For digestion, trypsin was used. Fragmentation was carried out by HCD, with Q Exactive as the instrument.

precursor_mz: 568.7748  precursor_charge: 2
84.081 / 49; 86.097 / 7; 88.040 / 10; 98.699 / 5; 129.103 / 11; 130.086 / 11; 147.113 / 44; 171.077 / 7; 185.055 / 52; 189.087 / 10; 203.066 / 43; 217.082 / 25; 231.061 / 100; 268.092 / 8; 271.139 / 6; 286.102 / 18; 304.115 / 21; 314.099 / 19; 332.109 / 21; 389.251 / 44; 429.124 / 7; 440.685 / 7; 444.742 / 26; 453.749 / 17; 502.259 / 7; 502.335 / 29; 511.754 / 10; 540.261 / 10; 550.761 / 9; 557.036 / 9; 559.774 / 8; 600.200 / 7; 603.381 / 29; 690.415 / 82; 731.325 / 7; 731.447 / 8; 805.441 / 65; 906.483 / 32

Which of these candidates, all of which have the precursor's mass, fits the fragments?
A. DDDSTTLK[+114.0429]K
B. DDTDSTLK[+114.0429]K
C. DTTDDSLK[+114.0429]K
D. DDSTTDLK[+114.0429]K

(B)
Number of matched b and y ions: 7 for A, 10 for B, 4 for C and 6 for D.

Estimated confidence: 99%
Fragment assignments:
231.06  b2
690.42  y5
805.44  y6
84.08  K-17 immonium
147.11  y1
389.25  y2
203.07  a2
906.48  y7
502.34  y3
603.38  y4
444.74  y7-18^2
217.08  DT internal
332.11  b3
304.12  a3
314.10  b3-18
453.75  y7^2
129.10  y1-18
130.09  y1-17
189.09  ST internal
88.04  a1
559.77  prec-18^2
429.12  b4-18
502.26  y8-18^2
86.10  L/I immonium
171.08  ST-18 internal